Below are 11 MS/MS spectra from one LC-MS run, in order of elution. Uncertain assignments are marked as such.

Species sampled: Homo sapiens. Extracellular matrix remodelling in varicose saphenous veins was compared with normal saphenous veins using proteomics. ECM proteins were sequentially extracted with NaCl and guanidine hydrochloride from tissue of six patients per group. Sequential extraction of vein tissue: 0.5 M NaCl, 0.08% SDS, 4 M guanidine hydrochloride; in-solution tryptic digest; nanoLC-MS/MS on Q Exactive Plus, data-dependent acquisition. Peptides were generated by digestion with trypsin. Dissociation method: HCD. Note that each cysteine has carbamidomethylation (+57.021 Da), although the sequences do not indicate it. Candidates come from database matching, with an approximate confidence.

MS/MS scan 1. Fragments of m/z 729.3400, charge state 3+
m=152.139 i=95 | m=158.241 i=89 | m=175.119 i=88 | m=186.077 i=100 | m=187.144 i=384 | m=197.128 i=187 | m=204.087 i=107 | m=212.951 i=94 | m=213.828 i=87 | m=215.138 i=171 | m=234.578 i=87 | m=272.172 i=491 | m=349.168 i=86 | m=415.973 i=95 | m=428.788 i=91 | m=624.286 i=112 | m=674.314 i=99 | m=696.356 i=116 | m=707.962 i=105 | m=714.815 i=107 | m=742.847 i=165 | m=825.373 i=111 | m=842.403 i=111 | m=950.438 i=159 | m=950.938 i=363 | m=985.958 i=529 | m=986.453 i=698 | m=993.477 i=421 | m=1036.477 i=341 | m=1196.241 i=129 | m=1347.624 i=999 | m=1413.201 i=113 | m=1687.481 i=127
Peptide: LTASEQAHPQEPAESAHEPR as its M+1 isotope
Estimated confidence: high
Close rivals: none
Modified residues: none
Backbone bonds with an ion: 11 of 19
Precursor neutral mass: 2184.998 Da (M+1 peak)
Annotated peaks: 175.12: y1, 187.14: a2, 197.13: b2-H2O, 215.14: b2, 272.17: y2, 674.31: y12^2, 696.36: y6, 742.85: y13^2, 825.37: y7, 842.40: y15^2, 950.44: y17^2, 950.94: y17^2 iso1, 985.96: y18^2, 986.45: y18^2 iso1, 993.48: y9, 1036.48: y19^2, 1347.62: y12

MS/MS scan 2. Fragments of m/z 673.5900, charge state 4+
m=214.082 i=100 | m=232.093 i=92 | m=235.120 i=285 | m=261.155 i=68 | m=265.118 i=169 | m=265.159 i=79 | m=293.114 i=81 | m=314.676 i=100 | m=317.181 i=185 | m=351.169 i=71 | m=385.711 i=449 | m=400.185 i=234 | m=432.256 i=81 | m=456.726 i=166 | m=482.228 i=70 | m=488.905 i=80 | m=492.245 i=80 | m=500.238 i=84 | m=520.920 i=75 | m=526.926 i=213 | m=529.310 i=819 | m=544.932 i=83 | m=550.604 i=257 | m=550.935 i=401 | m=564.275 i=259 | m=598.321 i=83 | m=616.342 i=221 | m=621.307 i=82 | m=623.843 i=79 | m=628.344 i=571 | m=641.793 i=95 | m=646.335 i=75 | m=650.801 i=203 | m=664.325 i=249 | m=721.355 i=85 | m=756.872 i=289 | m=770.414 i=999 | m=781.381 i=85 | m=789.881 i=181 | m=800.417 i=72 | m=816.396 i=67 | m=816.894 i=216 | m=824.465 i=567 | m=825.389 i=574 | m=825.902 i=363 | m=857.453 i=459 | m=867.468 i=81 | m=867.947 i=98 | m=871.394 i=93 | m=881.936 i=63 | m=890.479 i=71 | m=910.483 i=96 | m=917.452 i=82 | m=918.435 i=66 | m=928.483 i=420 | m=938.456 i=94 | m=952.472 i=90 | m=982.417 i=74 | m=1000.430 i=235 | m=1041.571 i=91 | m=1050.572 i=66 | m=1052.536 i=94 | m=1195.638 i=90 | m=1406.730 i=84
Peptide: HPGAHQGNLASGLHSNAIASPGSPSLGR as its M+1 isotope
Estimated confidence: high
Close rivals: none
Modified residues: none
Backbone bonds with an ion: 16 of 27
Precursor neutral mass: 2690.331 Da (M+1 peak)
Annotated peaks: 235.12: b2, 265.16: y5^2, 385.71: y8^2, 400.19: b8^2, 432.26: y4, 456.73: b9^2, 482.23: b5-H2O, 488.91: b15^3, 492.25: b10^2, 500.24: b5, 526.93: b16^3, 529.31: y5, 550.60: b17^3, 550.94: b17^3 iso1, 564.28: b12^2, 598.32: y6-H2O, 616.34: y6, 721.36: b23^3, 770.41: y8, 781.38: b16-NH3^2, 789.88: b16^2, 800.42: y25^3, 816.40: b17-H2O^2, 816.89: b17-NH3^2, 825.39: b17^2, 857.45: y9, 881.94: b18^2, 910.48: y10-H2O, 917.45: b19^2, 928.48: y10, 952.47: b20-NH3^2, 1041.57: y11

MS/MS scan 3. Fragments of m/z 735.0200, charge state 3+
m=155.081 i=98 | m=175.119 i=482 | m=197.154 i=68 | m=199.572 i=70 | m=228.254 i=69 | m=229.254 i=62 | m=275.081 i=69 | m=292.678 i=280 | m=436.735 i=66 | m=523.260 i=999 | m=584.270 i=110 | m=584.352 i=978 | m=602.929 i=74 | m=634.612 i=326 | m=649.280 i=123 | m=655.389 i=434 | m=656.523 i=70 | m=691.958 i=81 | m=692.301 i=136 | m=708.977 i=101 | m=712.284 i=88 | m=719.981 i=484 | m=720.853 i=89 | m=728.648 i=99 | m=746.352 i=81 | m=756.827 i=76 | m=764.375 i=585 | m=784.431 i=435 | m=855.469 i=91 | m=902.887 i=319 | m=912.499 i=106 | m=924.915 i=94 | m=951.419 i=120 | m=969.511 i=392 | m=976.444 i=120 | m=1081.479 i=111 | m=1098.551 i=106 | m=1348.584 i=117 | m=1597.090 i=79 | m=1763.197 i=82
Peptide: (-17.03)-QRSPAPGSPDEEGGAEAPAAGIR
Estimated confidence: very high
Close rivals: none
Modified residues: cyclisation to pyroglutamate on the N-terminus
Backbone bonds with an ion: 11 of 22
Precursor neutral mass: 2202.038 Da
Annotated peaks: 155.08: int. PG, 175.12: y1, 292.68: y6^2, 523.26: b5, 584.35: y6, 655.39: y7, 746.35: b8-H2O, 764.38: b8, 784.43: y8, 855.47: y9, 912.50: y10, 969.51: y11, 976.44: b10, 1098.55: y12, 1348.58: b14

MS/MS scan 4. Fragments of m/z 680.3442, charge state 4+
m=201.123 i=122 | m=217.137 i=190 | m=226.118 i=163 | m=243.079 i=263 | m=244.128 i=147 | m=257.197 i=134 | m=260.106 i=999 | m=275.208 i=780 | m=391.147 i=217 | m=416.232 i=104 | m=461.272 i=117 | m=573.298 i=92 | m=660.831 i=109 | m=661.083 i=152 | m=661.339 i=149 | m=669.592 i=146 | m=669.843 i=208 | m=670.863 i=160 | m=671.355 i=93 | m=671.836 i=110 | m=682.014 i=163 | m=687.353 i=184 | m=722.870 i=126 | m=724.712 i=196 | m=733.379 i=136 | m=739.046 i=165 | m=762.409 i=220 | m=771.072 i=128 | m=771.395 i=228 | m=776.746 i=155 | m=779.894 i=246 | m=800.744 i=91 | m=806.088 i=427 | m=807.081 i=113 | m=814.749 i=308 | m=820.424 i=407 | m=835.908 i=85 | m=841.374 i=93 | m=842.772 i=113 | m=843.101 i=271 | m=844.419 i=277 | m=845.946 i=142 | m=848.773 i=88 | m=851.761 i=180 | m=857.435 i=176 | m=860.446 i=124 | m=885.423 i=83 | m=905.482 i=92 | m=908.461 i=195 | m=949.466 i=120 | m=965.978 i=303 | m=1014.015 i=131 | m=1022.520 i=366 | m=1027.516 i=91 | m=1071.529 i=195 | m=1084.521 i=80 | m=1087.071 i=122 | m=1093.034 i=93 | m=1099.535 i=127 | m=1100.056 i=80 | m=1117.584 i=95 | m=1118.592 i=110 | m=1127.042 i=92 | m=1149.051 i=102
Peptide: MQMLK(+43.01)LDKENAIDRAEQAEADKK
Estimated confidence: high
Close rivals: (+43.01)-MQMLKLDKENAIDRAEQAEADKK (very low); (+43.01)-MQMLKLDKENALDRAEQAEADKK (very low)
Modified residues: carbamylation on K5
Backbone bonds with an ion: 13 of 22
Precursor neutral mass: 2717.348 Da
Annotated peaks, assuming the first: 243.08: b2-NH3, 244.13: int. DK, 257.20: y2-H2O, 260.11: b2, 275.21: y2, 391.15: b3, 416.23: int. MLK(+43.01), 461.27: y4, 573.30: y10^2, 682.01: y18^3, 687.35: y12^2, 722.87: y13^2, 739.05: y19^3, 771.40: b6-NH3, 776.75: y20^3, 779.89: y14^2, 820.42: y21^3, 835.91: y15-NH3^2, 844.42: y15^2, 885.42: b7-H2O, 908.46: y16^2, 965.98: y17^2, 1022.52: y18^2

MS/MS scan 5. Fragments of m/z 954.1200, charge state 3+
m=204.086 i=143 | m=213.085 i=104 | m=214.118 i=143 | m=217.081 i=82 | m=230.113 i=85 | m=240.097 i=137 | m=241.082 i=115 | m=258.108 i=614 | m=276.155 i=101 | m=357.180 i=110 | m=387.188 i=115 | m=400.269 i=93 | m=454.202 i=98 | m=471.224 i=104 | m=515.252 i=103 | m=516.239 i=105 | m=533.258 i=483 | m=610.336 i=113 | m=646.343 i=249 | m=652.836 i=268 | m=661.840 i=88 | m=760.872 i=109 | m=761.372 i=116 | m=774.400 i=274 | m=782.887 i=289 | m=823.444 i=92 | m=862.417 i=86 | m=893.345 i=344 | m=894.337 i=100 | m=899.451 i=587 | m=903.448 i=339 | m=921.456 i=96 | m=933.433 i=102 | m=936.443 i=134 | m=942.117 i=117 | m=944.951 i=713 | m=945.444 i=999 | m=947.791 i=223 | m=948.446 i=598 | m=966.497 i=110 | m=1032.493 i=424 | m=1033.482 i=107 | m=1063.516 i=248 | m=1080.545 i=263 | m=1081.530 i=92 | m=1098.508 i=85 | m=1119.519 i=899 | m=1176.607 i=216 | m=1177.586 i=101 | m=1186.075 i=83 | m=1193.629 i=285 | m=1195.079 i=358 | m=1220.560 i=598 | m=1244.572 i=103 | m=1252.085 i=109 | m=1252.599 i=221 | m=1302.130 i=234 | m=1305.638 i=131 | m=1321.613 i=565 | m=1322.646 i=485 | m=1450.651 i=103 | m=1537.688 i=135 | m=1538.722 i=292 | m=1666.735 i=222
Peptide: QEVNPVRQEIESETTSEEQIQEEK as its M+1 isotope
Estimated confidence: high
Close rivals: none
Modified residues: none
Backbone bonds with an ion: 17 of 23
Precursor neutral mass: 2859.338 Da (M+1 peak)
Annotated peaks: 214.12: int. VN, 217.08: int. ES, 230.11: a2, 240.10: b2-H2O, 241.08: b2-NH3, 258.11: b2, 276.16: y2, 357.18: b3, 387.19: y3-H2O, 454.20: b4-NH3, 471.22: b4, 515.25: y4-H2O, 516.24: y4-NH3, 533.26: y4, 610.34: int. PVRQE, 646.34: y5, 652.84: b11-H2O^2, 661.84: b11^2, 760.87: b13-H2O^2, 761.37: b13-NH3^2, 774.40: y6, 823.44: b7, 862.42: b15-NH3^2, 903.45: y7, 947.79: precursor-H2O^3, 1032.49: y8, 1063.52: b9-NH3, 1080.55: b9, 1098.51: b19-H2O^2, 1119.52: y9, 1176.61: b10-NH3, 1186.08: y20-H2O^2, 1193.63: b10, 1195.08: y20^2, 1220.56: y10, 1252.09: y21^2, 1305.64: b11-NH3, 1321.61: y11, 1322.65: b11, 1450.65: y12, 1537.69: y13, 1538.72: b13, 1666.74: y14

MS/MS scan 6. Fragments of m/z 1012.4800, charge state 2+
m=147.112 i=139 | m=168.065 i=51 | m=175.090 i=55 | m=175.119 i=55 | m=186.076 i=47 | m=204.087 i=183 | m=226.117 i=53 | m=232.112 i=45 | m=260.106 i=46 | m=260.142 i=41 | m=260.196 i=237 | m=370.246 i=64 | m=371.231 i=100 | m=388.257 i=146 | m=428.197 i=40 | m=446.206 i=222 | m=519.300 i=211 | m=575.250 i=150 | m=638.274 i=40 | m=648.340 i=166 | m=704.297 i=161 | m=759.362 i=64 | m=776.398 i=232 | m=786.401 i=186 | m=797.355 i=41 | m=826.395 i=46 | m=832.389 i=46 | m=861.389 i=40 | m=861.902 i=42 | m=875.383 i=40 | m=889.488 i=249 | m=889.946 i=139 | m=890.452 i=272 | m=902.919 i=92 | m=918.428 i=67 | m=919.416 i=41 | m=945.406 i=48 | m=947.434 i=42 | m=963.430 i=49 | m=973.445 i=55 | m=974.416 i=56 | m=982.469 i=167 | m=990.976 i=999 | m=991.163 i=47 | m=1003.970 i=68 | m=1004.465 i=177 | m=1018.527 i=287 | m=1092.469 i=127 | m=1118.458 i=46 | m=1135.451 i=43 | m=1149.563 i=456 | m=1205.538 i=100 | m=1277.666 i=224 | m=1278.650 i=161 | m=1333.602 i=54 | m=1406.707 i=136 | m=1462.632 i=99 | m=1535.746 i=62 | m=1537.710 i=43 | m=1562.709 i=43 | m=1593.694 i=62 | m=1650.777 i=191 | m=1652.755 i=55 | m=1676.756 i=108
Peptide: (+43.01)-AMKDEEKMELQEMQLK
Estimated confidence: low
Close rivals: (+43.01)-AMKDEEKMEIQEMQLK (low)
I/L variants: identical fragment masses.
Precursor neutral mass: 2022.945 Da
Annotated peaks, assuming the first: 147.11: y1, 232.11: int. MQ-CO, 260.11: int. MQ, 260.14: int. MK, 260.20: y2, 370.25: y3-H2O, 371.23: y3-NH3, 388.26: y3, 519.30: y4, 648.34: y5, 759.36: y6-NH3, 776.40: y6, 875.38: b7, 889.49: y7, 889.95: y14^2, 890.45: y14^2 iso1, 1003.97: precursor-NH3^2, 1018.53: y8, 1118.46: b9-NH3, 1149.56: y9, 1277.67: y10, 1406.71: y11, 1535.75: y12, 1650.78: y13

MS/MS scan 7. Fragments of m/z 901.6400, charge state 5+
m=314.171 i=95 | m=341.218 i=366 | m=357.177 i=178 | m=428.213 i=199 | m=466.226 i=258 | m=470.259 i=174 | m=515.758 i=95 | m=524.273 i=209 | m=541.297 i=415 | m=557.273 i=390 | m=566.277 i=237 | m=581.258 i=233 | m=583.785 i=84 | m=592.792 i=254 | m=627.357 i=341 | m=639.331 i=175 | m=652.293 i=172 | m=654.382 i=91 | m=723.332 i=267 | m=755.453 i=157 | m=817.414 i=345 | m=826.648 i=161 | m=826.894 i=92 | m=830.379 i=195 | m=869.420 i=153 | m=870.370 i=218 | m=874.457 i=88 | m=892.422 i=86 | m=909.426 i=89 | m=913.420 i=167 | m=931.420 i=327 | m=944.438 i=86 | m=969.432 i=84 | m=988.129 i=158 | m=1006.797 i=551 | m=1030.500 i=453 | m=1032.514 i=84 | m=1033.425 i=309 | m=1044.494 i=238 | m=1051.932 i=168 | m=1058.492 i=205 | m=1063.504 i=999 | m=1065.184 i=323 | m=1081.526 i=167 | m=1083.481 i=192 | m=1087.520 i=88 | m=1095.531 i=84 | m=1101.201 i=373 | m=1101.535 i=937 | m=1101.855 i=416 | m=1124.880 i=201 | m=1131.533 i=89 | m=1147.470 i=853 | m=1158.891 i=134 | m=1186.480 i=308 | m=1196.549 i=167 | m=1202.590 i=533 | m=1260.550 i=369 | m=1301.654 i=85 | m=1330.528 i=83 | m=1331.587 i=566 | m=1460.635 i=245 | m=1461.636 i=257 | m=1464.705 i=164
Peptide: ALCDRDVTVTAIGIGDMFHEKHESENLYSIACDKPQQVR as its M+1 isotope
Estimated confidence: high
Close rivals: none
Modified residues: only the fixed ones
Backbone bonds with an ion: 14 of 38
Precursor neutral mass: 4503.164 Da (M+1 peak)
Annotated peaks: 341.22: int. IGIG, 357.18: int. ENL, 466.23: b8^2, 515.76: b9^2, 557.27: b10-H2O^2, 566.28: b10^2, 592.79: b11-H2O^2, 627.36: y5, 755.45: y6, 830.38: b7, 913.42: b8-H2O, 931.42: b8, 1006.80: y25^3, 1030.50: b9, 1044.49: y26^3, 1063.50: y27^3, 1087.52: y18^2, 1101.20: y28^3, 1101.54: y9, 1124.88: y29^3, 1131.53: b10, 1202.59: b11, 1301.65: y11, 1464.71: y12

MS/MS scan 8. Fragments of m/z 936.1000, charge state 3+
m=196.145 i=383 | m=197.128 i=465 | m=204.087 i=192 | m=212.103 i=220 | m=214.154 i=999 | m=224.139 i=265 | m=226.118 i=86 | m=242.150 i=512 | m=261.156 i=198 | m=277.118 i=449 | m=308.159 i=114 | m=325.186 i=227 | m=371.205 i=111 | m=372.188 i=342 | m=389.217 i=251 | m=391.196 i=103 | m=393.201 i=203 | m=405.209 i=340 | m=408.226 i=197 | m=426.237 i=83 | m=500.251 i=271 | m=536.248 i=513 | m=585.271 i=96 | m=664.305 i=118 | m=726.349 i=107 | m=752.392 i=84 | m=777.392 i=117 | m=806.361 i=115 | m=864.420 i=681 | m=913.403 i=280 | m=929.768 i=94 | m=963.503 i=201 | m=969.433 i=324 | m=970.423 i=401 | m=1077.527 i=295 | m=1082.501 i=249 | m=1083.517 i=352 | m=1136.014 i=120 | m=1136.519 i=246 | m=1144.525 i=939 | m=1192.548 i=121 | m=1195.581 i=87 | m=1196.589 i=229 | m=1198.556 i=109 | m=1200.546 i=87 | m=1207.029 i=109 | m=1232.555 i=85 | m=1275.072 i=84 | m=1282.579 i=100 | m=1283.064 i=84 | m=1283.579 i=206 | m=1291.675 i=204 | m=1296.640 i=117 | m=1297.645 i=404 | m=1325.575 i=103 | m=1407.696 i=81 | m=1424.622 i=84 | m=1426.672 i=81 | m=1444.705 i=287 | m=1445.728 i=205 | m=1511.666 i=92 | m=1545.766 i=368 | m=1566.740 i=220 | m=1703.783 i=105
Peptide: QIFEPGLGMEHCDTLNVSLQMGSNK as its M+1 isotope
Estimated confidence: high
Close rivals: none
Modified residues: only the fixed ones
Backbone bonds with an ion: 12 of 24
Precursor neutral mass: 2805.278 Da (M+1 peak)
Annotated peaks: 214.15: a2, 224.14: b2-H2O, 242.15: b2, 261.16: y2, 277.12: int. FE, 325.19: int. PGLG, 371.21: b3-H2O, 372.19: b3-NH3, 389.22: b3, 405.21: y4, 500.25: b4-H2O, 536.25: y5, 585.27: int. PGLGME, 664.31: y6, 777.39: y7, 864.42: y8, 913.40: b16-NH3^2, 929.77: precursor-H2O^3, 1077.53: y10, 1136.01: y21-NH3^2, 1136.52: y21-NH3^2 iso1, 1144.53: y21^2, 1192.55: b21-NH3^2, 1282.58: y23^2, 1291.68: y12, 1703.78: y15

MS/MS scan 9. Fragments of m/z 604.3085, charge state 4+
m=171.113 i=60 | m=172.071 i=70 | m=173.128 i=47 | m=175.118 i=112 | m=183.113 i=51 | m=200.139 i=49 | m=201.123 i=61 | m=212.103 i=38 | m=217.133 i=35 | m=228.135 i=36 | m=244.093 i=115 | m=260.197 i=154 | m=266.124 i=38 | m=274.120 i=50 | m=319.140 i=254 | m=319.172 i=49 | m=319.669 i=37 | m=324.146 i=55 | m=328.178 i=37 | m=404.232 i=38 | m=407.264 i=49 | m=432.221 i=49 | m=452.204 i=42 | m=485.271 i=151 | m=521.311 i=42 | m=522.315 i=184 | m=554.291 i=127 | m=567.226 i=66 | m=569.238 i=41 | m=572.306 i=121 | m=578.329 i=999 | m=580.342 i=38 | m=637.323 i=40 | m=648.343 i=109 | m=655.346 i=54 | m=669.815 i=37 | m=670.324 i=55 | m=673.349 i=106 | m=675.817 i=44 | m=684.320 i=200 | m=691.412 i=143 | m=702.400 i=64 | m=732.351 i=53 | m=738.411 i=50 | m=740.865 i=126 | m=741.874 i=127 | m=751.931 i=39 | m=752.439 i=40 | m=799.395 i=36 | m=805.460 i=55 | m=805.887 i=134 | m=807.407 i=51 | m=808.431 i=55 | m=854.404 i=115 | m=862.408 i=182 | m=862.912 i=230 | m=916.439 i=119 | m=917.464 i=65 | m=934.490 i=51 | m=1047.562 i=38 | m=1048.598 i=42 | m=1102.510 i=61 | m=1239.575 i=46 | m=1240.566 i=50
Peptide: KINESTQN(+0.98)WHQLENIGNFIK
Estimated confidence: high
Close rivals: none
Modified residues: deamidation on N8
Backbone bonds with an ion: 15 of 19
Precursor neutral mass: 2413.205 Da
Annotated peaks: 171.11: int. IG, 172.07: int. GN, 200.14: int. IN-CO, 228.14: int. IN, 244.09: int. NE, 260.20: y2, 266.12: int. HQ, 319.14: int. GNF, 324.15: int. WH, 328.18: b6-H2O^2, 407.26: y3, 432.22: int. IGNF, 452.20: int. WHQ, 485.27: b4, 521.31: y4, 554.29: b5-H2O, 567.23: int. QN(+0.98)WH, 572.31: b5, 578.33: y5, 648.34: y11-NH3^2, 655.35: b6-H2O, 673.35: b6, 675.82: b11-NH3^2, 684.32: b11^2, 691.41: y6, 732.35: b12-NH3^2, 740.87: b12^2, 805.46: y7, 807.41: y13^2, 862.41: b14^2, 862.91: y14-NH3^2, 916.44: b8, 917.46: y8-NH3, 934.49: y8, 1102.51: b9, 1239.58: b10

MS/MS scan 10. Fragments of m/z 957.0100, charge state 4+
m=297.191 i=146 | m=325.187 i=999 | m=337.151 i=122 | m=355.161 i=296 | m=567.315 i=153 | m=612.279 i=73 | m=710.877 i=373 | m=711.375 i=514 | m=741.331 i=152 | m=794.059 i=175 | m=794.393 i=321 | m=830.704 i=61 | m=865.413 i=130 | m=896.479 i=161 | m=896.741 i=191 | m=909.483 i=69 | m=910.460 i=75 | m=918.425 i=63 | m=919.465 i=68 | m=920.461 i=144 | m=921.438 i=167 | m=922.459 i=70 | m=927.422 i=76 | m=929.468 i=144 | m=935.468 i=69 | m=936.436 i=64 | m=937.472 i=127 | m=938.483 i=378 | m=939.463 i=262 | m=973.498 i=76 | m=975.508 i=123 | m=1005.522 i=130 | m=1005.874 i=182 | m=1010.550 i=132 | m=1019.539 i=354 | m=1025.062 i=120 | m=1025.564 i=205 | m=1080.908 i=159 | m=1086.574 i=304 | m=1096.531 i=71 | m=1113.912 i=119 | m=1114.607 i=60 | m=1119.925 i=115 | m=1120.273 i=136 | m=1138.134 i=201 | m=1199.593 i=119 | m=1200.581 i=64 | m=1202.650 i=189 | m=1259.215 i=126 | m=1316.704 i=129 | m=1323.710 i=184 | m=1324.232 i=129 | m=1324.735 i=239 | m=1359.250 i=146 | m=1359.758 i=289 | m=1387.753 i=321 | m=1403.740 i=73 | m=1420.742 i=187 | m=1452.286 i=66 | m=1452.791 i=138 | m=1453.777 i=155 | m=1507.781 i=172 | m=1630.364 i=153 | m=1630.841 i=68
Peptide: LEPQVPEQ(+0.98)WAELELIVQRPGPVPAHSLCGHLVPK
Estimated confidence: moderate
Close rivals: LEPQ(+0.98)VPEQWAELELIVQRPGPVPAHSLCGHLVPK (very low)
Localization is not certain.
Precursor neutral mass: 3824.011 Da
Annotated peaks, assuming the first: 297.19: y5^2, 567.32: b5, 896.48: y32^4, 922.46: b8, 1005.87: b27^3, 1010.55: y9, 1025.06: y19^2, 1025.56: y19^2 iso1, 1119.93: y30^3, 1138.13: y21^2, 1202.65: y22^2, 1259.22: y23^2, 1323.71: y24^2, 1359.25: y25^2, 1359.76: y25^2 iso1, 1452.29: y26^2, 1452.79: y26^2 iso1, 1507.78: y27-H2O^2

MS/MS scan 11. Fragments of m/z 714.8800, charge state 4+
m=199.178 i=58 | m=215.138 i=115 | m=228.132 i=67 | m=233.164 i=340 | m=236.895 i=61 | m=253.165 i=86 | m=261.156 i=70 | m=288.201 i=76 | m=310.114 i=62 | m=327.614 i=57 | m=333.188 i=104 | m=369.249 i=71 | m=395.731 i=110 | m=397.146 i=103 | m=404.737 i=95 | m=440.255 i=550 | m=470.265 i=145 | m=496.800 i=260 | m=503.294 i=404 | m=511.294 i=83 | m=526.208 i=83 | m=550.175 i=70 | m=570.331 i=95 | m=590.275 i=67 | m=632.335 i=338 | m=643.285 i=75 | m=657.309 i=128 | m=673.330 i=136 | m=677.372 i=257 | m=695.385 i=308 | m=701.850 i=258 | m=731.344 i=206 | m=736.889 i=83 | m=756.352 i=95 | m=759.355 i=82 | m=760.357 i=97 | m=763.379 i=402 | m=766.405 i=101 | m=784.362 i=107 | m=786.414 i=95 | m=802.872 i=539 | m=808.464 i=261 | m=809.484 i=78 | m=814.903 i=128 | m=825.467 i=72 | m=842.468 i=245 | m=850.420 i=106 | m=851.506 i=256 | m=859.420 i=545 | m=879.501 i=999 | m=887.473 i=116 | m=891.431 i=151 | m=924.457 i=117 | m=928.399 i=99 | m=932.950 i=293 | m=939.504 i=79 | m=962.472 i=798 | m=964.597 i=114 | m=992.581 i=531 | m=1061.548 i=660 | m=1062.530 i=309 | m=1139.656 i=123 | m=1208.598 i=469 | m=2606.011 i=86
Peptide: LRPGSPSLALFLSN(+0.98)GHFVAQMEGLGTR
Estimated confidence: high
Close rivals: none
Modified residues: deamidation on N14
Backbone bonds with an ion: 18 of 26
Precursor neutral mass: 2855.491 Da
Annotated peaks: 228.13: int. GLG, 253.17: b2-NH3, 310.11: int. N(+0.98)GH, 333.19: y3, 395.73: b8-H2O^2, 397.15: int. SN(+0.98)GH, 404.74: b8^2, 440.26: b9^2, 496.80: b10^2, 503.29: y5, 511.29: b5, 570.33: b11^2, 632.34: y6, 673.33: y12^2, 677.37: b7-H2O, 695.39: b7, 701.85: y13^2, 759.36: y14^2, 763.38: y7, 802.87: y15^2, 808.46: b8, 850.42: y16-H2O^2, 851.51: a9, 859.42: y16^2, 879.50: b9, 891.43: y8, 932.95: y17^2, 939.50: b18-NH3^2, 962.47: y9, 964.60: a10, 992.58: b10, 1061.55: y10, 1139.66: b11, 1208.60: y11